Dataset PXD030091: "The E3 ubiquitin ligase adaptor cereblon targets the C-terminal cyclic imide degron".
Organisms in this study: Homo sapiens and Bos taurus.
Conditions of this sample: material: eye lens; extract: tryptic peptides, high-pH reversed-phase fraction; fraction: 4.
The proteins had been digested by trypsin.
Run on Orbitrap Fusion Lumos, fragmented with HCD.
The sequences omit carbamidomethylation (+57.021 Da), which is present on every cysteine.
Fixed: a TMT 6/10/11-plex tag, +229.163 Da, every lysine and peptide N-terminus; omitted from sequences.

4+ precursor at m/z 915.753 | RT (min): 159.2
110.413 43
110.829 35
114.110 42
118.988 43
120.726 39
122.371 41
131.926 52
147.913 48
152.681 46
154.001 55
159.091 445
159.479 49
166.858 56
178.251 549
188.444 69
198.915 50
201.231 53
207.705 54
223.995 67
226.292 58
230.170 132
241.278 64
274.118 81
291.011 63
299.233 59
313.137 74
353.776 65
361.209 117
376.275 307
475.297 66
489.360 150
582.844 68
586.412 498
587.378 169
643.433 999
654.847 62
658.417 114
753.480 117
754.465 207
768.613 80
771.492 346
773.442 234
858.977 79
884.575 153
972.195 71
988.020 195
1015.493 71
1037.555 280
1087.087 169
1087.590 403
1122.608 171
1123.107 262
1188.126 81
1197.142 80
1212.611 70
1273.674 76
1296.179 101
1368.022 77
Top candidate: MLLADQGQSWKEEVVAMQSWLQGPLK, very high, 99%
Modified residues: only the fixed ones
Formula: C157[13C]12H270N37[15N]3O45S2
Monoisotopic mass: 3658.9824 Da
Bonds covered: 16 of 25
Explained peaks: 376.28 y1, 489.36 y2, 586.41 y3, 643.43 y4, 771.49 y5, 884.58 y6, 361.21 b1, 587.38 b3, 658.42 b4, 773.44 b5, 858.98 b11(2+), 988.02 b13(2+), 1037.56 b14(2+), 1087.09 b15(2+), 1122.61 b16(2+), 1188.13 b17(2+), 754.47 y5-17, 274.12 internal SW, 159.09 W immonium, 230.17 whole tag, 1087.59 b15(2+) 13C, 1123.11 b16(2+) 13C